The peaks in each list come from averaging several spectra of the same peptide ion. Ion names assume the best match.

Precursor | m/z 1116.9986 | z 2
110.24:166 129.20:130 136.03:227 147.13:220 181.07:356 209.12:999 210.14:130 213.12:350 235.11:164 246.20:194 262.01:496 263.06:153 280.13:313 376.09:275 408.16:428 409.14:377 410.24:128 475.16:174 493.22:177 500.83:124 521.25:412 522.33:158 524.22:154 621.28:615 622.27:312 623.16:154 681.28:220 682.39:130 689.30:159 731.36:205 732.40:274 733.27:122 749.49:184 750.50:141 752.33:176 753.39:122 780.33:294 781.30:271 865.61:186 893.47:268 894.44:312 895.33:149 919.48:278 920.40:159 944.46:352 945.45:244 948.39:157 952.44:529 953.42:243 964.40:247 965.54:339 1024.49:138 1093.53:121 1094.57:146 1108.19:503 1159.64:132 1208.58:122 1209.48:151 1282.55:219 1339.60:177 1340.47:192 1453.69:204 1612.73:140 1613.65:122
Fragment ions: 136.03: immonium Y, 147.13: y1, 181.07: a2, 209.12: b2, 246.20: y2, 262.01: b3-H2O, 280.13: b3, 408.16: b4, 493.22: a5, 521.25: b5, 522.33: b5 isotope, 524.22: y4, 621.28: y5, 622.27: y5 isotope, 681.28: b6, 732.40: y6-H2O, 752.33: a7, 780.33: b7, 893.47: b8, 964.40: b9, 1093.53: b10, 1108.19: precursor-H2O++, 1208.58: b11, 1340.47: y11, 1453.69: y12, 1612.73: b14, 1613.65: b14 isotope
Matches:
1. HAAQLC(+57.02)VLAEDC(+57.02)DQ(+0.98)PDYVK | secure, 99%
Modified residues: carbamidomethylation on C6, carbamidomethylation on C12 and deamidation on Q14
Formula: C94H145N25O34S2
Backbone bonds with an ion: 14 of 18

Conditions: organism=Zea mays. Note that fragmentation was by HCD. The fragment scans are low resolution (about ±0.5 m/z).